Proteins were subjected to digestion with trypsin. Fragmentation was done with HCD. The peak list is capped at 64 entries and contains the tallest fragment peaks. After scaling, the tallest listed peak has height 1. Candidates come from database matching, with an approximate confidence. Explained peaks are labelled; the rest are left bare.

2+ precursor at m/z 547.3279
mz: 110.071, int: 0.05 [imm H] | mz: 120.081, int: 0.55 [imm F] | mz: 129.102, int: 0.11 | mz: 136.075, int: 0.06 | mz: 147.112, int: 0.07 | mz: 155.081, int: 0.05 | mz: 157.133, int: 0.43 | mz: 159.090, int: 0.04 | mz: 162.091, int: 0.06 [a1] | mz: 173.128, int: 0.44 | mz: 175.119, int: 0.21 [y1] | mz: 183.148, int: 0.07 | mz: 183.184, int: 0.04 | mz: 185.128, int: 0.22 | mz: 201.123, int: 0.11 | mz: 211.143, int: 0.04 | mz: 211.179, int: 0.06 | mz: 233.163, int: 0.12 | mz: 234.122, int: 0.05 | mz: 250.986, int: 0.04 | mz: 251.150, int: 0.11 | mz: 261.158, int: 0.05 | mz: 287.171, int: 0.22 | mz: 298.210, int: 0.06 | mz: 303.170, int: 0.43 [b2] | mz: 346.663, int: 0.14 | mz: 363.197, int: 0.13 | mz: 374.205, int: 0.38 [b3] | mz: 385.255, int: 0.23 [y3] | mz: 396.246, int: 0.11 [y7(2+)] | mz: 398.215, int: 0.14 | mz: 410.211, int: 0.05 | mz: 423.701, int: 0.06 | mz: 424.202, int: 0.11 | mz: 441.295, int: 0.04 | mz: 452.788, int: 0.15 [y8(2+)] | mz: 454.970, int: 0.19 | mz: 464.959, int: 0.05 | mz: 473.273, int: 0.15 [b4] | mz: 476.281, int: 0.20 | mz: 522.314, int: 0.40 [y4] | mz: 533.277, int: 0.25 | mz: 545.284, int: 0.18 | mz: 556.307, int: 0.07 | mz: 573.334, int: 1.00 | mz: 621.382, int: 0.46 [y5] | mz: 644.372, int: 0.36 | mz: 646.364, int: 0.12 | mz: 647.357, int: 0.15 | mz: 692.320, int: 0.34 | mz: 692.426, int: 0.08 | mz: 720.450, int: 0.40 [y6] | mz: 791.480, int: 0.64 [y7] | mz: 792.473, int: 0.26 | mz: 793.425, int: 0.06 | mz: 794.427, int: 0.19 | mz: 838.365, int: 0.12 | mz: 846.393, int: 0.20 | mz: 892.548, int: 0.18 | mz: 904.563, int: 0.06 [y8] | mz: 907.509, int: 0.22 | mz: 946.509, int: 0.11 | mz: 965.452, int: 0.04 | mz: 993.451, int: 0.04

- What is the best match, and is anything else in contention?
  {"(ac)-FIAVVHPLR": "99%"}

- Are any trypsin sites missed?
  Missed sites: 0.